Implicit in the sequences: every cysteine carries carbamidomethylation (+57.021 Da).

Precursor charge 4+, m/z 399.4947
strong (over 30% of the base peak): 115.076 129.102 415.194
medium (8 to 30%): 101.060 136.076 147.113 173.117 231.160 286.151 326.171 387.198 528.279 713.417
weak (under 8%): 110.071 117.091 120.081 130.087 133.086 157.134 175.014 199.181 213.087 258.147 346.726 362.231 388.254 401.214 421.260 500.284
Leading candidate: REELLIKPDILQK
Certainty: 99%
PTMs: none
Calculated mass: 1593.9454 Da
Backbone bonds with an ion: 7 of 12
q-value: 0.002
Neutral mass: 1593.950 Da
Order not fixed by the main ion series: R1-E2, P8-I10, L11-Q12
Peaks accounted for: y(1)-H2O at 129.102 | y(1)-NH3 at 130.087 | y(1) at 147.113 | y(2)-NH3 at 258.147 | b(2) at 286.151 | int. PDI at 326.171 | a(3) at 387.198 | y(3) at 388.254 | b(3) at 415.194 | y(7) 2+ at 421.260 | a(4) at 500.284 | b(4) at 528.279 | y(6) at 713.417

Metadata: Protein digestion was performed with trypsin. Run on Q Exactive HF, fragmented with HCD.